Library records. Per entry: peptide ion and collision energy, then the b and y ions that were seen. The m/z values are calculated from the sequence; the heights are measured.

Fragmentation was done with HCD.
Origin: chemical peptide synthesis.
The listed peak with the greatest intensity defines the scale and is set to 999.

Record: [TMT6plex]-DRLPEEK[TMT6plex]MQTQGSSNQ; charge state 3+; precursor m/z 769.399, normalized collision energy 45
147.076;999 y1+
251.153;567 b2++
261.119;234 y2+
307.695;25 b3++
345.197;801 b1+
356.221;37 b4++
420.742;136 b5++
485.264;308 b6++
501.298;518 b2+
614.382;111 b3+
663.893;185 b7++
729.413;210 b8++
793.442;148 b9++
840.478;136 b5+
843.966;37 b10++
907.995;86 b11++
969.520;234 b6+

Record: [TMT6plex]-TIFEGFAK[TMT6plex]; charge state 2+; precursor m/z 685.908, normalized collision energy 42
331.218;999 b1+
376.276;989 y1+
444.302;529 b2+
447.313;380 y2+
591.370;270 b3+
594.381;130 y3+
651.403;430 y4+
720.413;220 b4+
777.434;200 b5+
780.445;140 y5+
924.503;120 b6+
927.514;220 y6+
995.540;60 b7+
1040.598;70 y7+

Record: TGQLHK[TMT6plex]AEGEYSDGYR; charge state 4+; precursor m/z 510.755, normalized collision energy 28
159.076;30 b2+
175.119;60 y1+
255.619;20 y4++
287.135;30 b3+
299.135;70 y5++
338.182;20 y2+
365.543;10 b8+++
380.667;50 y6++
384.551;10 b9+++
395.204;380 y3+
400.219;20 b4+
427.565;80 b10+++
447.772;70 b6++
481.919;30 b11+++
483.290;70 b7++
510.231;410 y4+
537.278;20 b5+
547.811;120 b8++
549.272;20 b13+++
568.279;10 b14+++
576.322;110 b9++
597.263;420 y5+
622.634;20 b15+++
627.981;20 y14+++
640.843;999 b10++
646.988;50 y15+++
722.375;300 b11++
760.326;90 y6+
765.891;40 b12++

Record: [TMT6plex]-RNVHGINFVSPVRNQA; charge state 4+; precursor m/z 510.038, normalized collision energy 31
340.868;80 b7+++
342.693;110 y6++
368.724;20 b4++
386.209;30 y7++
389.891;30 b8+++
397.235;30 b5++
451.924;50 b10+++
453.777;60 b6++
488.258;20 y4+
510.799;999 b7++
584.333;749 b8++
587.326;50 y5+
633.867;120 b9++
650.032;10 b15+++
677.383;50 b10++
684.379;290 y6+
771.411;380 y7+

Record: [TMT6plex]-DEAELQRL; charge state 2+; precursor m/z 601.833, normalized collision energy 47
132.102;50 y1+
288.203;90 y2+
345.197;380 b1+
416.262;250 y3+
474.240;529 b2+
529.346;120 y4+
536.285;10 b7++
545.277;899 b3+
658.388;20 y5+
674.319;999 b4+
729.425;70 y6+
787.404;160 b5+
858.468;100 y7+
915.462;60 b6+

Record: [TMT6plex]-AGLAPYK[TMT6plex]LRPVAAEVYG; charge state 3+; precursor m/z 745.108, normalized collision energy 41
239.103;999 y2+
301.207;379 b1+
338.171;25 y3+
358.229;430 b2+
471.313;796 b3+
542.350;936 b4+
580.366;556 b7++
636.908;126 b8++
714.958;114 b9++
763.485;13 b10++
802.466;51 b6+
813.019;38 b11++
846.488;63 y13++
848.537;215 b12++
884.056;228 b13++
948.577;835 b14++
998.111;38 b15++
1074.594;38 y10+
1159.724;13 b7+
1272.808;25 b8+
1594.915;13 y12+
1691.968;13 y13+